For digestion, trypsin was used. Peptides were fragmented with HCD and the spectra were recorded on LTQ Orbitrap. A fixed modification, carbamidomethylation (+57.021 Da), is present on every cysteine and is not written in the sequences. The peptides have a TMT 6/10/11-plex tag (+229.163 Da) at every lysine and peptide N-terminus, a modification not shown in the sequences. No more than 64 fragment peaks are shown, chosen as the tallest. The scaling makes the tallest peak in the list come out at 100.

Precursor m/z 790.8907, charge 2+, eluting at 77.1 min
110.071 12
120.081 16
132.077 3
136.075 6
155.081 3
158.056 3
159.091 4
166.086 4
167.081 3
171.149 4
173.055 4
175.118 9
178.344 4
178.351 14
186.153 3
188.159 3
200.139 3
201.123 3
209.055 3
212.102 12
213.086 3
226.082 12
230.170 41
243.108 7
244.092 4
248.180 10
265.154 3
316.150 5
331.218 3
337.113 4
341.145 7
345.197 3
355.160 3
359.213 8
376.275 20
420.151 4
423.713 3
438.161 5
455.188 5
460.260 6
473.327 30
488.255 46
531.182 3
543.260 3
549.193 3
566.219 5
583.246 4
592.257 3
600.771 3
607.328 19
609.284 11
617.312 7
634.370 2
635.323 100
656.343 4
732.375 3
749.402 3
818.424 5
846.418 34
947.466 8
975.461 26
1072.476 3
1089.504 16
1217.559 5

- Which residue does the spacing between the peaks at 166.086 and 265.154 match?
  The gap is 99.068, which matches valine (V), residue mass 99.068.

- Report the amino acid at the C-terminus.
  Phenylalanine, F.

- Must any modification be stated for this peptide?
  No.

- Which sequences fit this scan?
  1. EEFPNENQVVF (prob. 99%)

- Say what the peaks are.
  120.081 Imm-F; 166.086 y1; 212.102 PN internal; 226.082 NE-H2O internal; 230.170 whole tag; 243.108 NQ internal; 244.092 NE internal; 265.154 y2; 331.218 a1; 341.145 PNE internal; 359.213 b1; 455.188 PNEN internal; 460.260 a2; 488.255 b2; 583.246 PNENQ internal; 607.328 a3; 617.312 b3-H2O; 635.323 b3; 732.375 b4; 818.424 a5; 846.418 b5; 947.466 a6; 975.461 b6; 1072.476 b7-NH3; 1089.504 b7; 1217.559 b8

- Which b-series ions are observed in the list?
  b1, b2, b3, b4, b5, b6, b7 and b8.